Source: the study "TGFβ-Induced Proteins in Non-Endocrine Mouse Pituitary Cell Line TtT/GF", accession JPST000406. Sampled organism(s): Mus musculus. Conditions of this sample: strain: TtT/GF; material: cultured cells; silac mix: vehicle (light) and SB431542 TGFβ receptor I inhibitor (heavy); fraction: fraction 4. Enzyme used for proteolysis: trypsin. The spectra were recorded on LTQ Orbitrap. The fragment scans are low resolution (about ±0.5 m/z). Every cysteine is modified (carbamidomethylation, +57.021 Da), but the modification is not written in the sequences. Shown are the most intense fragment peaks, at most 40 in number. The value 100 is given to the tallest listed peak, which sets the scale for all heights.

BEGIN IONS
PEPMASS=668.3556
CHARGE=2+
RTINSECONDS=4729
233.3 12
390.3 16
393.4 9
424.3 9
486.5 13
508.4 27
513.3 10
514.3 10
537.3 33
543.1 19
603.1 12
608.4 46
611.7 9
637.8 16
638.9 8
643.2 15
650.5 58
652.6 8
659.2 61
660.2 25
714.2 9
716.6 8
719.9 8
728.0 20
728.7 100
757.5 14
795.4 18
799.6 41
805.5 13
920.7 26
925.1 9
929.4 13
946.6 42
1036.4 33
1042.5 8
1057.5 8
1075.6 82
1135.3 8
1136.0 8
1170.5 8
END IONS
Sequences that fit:
1) LFEFAGYDVLR(+6.02) - 0.99
PTMs: a heavy SILAC label on R11 | Elemental formula: C58[13C]6H92N14O17 | Precursor mass error: +0.0 ppm | Matched intensity: 56% | Backbone bonds with an ion: 7 of 10 | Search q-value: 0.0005 | Species: Mus musculus | Measured neutral mass: 1334.697 Da | Stretches of unproven order: L1-F2, G6-Y7, L10-R11
Ions assigned: 393.4 -> y3 +VLR(+6.02); 508.4 -> y4 +D; 728.7 -> y6 +GY; 799.6 -> y7 +A; 946.6 -> y8 +F; 1075.6 -> y9 +E; 390.3 -> b3 +LFE; 537.3 -> b4 +F; 608.4 -> b5 +A; 1042.5 -> b9; 1057.5 -> y9-H2O; 603.1 -> y10-H2O^2; 233.3 -> a2; 659.2 -> p-H2O^2